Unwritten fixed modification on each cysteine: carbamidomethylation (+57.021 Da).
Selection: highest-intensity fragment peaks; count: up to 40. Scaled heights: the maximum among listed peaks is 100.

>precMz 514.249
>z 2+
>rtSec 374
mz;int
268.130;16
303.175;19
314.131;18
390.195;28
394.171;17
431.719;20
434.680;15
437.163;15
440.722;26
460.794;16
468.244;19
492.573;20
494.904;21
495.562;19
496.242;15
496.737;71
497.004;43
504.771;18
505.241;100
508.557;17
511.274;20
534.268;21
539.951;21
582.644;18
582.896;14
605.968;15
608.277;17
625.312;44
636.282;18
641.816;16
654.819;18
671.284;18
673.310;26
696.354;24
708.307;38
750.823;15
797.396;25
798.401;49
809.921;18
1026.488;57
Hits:
#1 ETTANAHQR, 0.99
Modifications: none | Elemental formula: C40H66N16O16 | Calculated monoisotopic mass: 1026.4843 Da | Share of listed intensity explained: 30% | Bonds covered: 5 of 8 | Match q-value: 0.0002 | Neutral mass: 1026.483 Da | Peptide ends: one end was not made by the enzyme
Ion assignments:
m/z 303.175: y2
m/z 511.274: y4
m/z 625.312: y5
m/z 696.354: y6
m/z 797.396: y7
m/z 390.195: y7-H2O(2+)
m/z 440.722: y8-H2O(2+)
m/z 314.131: b3-H2O
m/z 505.241: precursor-H2O(2+)

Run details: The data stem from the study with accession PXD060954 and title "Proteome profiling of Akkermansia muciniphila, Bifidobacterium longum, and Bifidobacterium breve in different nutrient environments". organism=Akkermansia muciniphila ATCC BAA-835. The study asks how glycans shape growth and protein expression of Akkermansia muciniphila, Bifidobacterium breve and Bifidobacterium longum in monoculture and pairwise co-culture. Cultures were grown anaerobically for 24 h in BHI base medium alone or with glucose + N-acetylglucosamine, mucin or arabinoxylan, with three biological replicates each, and analysed by label-free proteomics. Sample conditions: strain: ATCC BAA-835; treatment: monoculture; medium: BHI base medium; material: cell pellet; time: 24 h. The protein sample was treated with trypsin for digestion. The data come from timsTOF Pro.